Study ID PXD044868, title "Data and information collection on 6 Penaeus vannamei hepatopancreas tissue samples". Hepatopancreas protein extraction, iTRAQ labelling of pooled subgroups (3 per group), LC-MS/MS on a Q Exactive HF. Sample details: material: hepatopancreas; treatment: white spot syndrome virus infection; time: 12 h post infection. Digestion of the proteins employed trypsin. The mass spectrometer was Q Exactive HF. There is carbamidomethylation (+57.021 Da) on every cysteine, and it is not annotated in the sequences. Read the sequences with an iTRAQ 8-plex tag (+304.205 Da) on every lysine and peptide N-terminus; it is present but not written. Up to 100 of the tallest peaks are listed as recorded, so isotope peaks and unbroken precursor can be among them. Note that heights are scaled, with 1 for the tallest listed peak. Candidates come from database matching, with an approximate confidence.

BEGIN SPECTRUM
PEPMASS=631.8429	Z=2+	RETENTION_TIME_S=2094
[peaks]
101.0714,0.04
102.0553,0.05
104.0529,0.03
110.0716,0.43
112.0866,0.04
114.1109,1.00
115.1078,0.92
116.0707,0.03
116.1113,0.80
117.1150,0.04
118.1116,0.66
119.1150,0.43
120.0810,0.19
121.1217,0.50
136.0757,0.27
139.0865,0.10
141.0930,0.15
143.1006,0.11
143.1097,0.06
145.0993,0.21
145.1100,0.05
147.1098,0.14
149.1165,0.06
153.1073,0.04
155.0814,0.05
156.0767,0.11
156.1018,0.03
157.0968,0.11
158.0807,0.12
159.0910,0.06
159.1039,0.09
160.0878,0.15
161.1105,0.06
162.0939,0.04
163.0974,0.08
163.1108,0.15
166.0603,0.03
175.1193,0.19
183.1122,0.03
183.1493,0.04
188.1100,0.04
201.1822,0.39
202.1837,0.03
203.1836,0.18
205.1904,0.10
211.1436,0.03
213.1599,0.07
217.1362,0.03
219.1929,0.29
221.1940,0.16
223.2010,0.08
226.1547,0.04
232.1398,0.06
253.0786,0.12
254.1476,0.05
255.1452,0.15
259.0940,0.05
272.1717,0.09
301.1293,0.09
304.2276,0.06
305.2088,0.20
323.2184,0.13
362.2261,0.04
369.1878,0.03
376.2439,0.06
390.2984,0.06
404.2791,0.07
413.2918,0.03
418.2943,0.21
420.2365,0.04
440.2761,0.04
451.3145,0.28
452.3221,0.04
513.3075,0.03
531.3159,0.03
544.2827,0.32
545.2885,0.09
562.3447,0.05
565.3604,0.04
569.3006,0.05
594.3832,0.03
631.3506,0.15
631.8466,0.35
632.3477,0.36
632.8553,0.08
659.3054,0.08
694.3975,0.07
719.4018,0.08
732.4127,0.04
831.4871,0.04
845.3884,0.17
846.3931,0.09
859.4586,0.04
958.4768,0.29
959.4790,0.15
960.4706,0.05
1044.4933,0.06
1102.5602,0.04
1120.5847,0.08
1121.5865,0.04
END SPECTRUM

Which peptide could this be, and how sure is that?
LWDTGNPR (99%)

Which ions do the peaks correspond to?
175.1193 y1, 272.1717 y2, 544.2827 y5, 659.3054 y6, 845.3884 y7, 418.2943 b1, 719.4018 b3, 255.1452 y2-NH3, 369.1878 y3-NH3, 859.4586 b5-H2O, 390.2984 a1, 631.8466 precursor^2, 112.0866 imm(R-NH3), 159.0910 imm(W), 114.1109 tag reporter, 115.1078 tag reporter, 116.1113 tag reporter, 117.1150 tag reporter, 118.1116 tag reporter, 119.1150 tag reporter, 121.1217 tag reporter, 545.2885 y5 iso1, 632.3477 precursor^2 iso1, 632.8553 precursor^2 iso2, 846.3931 y7 iso1